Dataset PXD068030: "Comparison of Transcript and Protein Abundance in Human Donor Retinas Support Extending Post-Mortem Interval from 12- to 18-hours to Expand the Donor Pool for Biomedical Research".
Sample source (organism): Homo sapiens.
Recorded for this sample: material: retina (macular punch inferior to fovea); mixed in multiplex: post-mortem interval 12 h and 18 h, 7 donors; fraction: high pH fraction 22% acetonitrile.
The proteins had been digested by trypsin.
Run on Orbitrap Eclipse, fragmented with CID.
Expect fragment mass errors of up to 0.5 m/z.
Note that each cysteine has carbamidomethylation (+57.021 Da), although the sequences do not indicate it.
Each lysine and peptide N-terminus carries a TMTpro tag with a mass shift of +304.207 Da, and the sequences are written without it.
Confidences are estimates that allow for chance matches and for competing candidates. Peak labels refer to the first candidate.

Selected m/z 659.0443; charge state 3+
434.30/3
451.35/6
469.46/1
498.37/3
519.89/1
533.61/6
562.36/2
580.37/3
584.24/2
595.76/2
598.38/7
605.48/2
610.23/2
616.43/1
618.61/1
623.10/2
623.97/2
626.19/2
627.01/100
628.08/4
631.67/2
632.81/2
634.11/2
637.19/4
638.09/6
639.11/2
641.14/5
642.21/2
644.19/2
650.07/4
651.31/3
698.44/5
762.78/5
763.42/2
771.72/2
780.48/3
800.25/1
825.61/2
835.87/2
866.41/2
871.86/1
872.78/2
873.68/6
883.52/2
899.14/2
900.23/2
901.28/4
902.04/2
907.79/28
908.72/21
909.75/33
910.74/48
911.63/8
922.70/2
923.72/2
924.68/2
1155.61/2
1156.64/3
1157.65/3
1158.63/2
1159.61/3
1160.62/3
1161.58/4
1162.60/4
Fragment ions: 451.35 y1, 580.37 y2, 780.48 y4, 498.37 b3 2+, 598.38 b5 2+, 698.44 b7 2+, 562.36 y2-H2O
Candidates:
- EKEAEEAEK	fairly confident, 85%
- AKEEEEAEK	doubtful, 5%
Formula: C67[13C]21H146N14[15N]6O29; Share of listed intensity explained: 7%; Bonds covered: 4 of 8; Residues the ladder does not order: E1-E3, A4-E5, E6-A7